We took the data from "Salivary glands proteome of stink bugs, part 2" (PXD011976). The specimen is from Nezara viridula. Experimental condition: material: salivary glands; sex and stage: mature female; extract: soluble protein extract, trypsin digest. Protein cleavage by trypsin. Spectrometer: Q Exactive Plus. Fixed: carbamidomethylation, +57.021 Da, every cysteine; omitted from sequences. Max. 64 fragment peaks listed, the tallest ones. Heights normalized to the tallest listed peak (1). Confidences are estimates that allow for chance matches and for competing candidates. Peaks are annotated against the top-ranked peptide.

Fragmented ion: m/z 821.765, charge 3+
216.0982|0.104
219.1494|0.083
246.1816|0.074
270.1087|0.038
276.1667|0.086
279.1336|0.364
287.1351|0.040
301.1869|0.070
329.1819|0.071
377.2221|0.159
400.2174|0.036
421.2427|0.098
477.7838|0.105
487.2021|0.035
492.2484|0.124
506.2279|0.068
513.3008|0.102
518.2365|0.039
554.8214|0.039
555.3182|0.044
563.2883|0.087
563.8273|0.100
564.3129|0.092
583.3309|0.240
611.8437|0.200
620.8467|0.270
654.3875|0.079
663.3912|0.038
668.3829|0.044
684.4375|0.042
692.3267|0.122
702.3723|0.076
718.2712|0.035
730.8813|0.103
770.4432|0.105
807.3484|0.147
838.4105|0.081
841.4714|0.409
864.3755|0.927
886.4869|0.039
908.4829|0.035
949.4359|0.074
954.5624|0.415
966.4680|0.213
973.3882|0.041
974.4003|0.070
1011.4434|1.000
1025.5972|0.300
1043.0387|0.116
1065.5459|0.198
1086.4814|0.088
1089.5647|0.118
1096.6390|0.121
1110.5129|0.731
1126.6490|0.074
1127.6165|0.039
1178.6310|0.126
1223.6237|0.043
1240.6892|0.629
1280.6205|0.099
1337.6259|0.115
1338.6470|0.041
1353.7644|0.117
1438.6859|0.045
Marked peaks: 1011.44 (y9+); 864.38 (y8+); 1110.51 (y10+); 1240.69 (b13+); 954.56 (b9+); 841.47 (b8+); 1025.60 (b10+); 620.85 (b13++); 583.33 (b12-H2O++); 611.84 (b13-H2O++); 377.22 (y3+); 807.35 (y7+); 492.25 (y4+); 692.33 (y6+); 1353.76 (b14+); 477.78 (b9++); 770.44 (b7+); 216.10 (TGG internal); 513.30 (b10++); 563.83 (b11++); 1280.62 (y12+); 421.24 (b8++); 563.29 (y5+); 1126.65 (b11+); 246.18 (y2+); 329.18 (b6++); 301.19 (b3+); 506.23 (y9++); 1438.69 (y14+); 668.38 (b14-H2O++); 555.32 (b11-NH3++); 287.14 (ATGG internal); 886.49 (b18++); 554.82 (b11-H2O++)
Best match: KATLQDIAIATGGIVFGDEADMVK
ID confidence: 0.99
Competing matches: none in contention
Mods: none
Matched intensity: 73%
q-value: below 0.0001
Source protein: Heat shock protein 60 (NEZAVI_LOCUS5599, A0A9P0EHF6)
Protein positions: 306-329
Taxon: Nezara viridula
Residues the ladder does not order: K1-T3, L4-D6, V23-K24